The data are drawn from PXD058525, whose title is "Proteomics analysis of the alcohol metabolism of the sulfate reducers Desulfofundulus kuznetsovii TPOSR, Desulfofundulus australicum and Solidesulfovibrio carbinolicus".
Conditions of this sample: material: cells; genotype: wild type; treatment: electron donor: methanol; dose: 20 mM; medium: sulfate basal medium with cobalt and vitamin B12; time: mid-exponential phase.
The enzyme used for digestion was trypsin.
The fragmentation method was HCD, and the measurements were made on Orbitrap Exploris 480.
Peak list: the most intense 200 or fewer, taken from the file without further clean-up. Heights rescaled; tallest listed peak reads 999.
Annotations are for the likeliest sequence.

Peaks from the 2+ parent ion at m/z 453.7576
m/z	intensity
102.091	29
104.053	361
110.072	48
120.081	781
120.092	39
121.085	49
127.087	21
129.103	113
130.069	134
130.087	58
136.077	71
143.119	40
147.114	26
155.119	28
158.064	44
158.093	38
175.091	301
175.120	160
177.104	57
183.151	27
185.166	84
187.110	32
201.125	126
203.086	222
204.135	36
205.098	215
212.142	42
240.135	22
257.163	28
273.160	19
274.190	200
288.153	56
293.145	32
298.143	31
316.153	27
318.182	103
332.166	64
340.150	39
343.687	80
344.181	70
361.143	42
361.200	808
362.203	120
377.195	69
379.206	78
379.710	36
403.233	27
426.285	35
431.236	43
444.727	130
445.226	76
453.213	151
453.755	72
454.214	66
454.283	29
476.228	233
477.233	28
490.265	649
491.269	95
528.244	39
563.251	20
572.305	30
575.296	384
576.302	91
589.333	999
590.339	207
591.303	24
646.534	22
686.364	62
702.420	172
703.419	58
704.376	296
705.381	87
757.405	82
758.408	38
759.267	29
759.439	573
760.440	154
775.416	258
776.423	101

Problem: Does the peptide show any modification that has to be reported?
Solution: No modifications to list.

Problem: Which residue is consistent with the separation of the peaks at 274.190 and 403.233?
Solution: Between the peaks lies a gap of 129.043, matching glutamate (E), for which the residue mass is 129.043.

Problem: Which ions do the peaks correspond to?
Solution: 175.120: y1+, 274.190: y2+, 403.233: y3+, 490.265: y4+, 589.333: y5+, 702.420: y6+, 759.439: y7+, 205.098: b2+, 318.182: b3+, 158.093: y1-NH3+, 257.163: y2-NH3+, 572.305: y5-NH3+, 177.104: a2+, 453.755: precursor++, 187.110: int(VS), 298.143: int(VSE-H2O), 316.153: int(VSE), 120.081: imm. F, 121.085: imm. F isotope, 491.269: y4+ isotope, 590.339: y5+ isotope, 703.419: y6+ isotope, 760.440: y7+ isotope

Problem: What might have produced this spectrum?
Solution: FGIVSEVR [almost certain, 99%]

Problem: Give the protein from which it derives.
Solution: Glycosyl transferase (C3Y92_14520, A0A4P6HMF7, Solidesulfovibrio carbinolicus), residues 277 to 284.